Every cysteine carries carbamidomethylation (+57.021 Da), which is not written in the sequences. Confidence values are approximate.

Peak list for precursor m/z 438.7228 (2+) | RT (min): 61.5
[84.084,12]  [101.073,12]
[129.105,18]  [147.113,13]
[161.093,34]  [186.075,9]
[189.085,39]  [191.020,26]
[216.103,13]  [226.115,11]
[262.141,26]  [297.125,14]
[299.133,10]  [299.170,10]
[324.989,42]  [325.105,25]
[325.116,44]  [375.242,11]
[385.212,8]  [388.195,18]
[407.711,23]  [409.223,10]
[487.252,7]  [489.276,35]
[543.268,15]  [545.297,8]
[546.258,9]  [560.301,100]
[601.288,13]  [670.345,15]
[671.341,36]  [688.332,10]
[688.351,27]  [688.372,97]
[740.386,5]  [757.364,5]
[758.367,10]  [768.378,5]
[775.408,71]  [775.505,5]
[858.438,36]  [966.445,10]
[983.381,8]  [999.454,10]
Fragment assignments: 147.11 is y1; 262.14 is y2; 489.28 is y4; 560.30 is y5; 688.37 is y6; 775.41 is y7; 388.20 is y7^2; 189.09 is b2; 543.27 is y5-17; 670.35 is y6-18; 671.34 is y6-17; 758.37 is y7-17; 299.13 is b3-18; 161.09 is a2; 299.17 is internal-ANL; 101.07 is immonium Q
Candidates, best first: {"TSQANLDK": "very strong, 99%"}
PTMs: none; Intensity explained: 56%; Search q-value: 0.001; Measured neutral mass: 875.431 Da

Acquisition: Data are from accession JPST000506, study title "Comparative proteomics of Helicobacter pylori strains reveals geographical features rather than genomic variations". Sample conditions: organism: Helicobacter pylori. Peptides were produced with trypsin as the protease.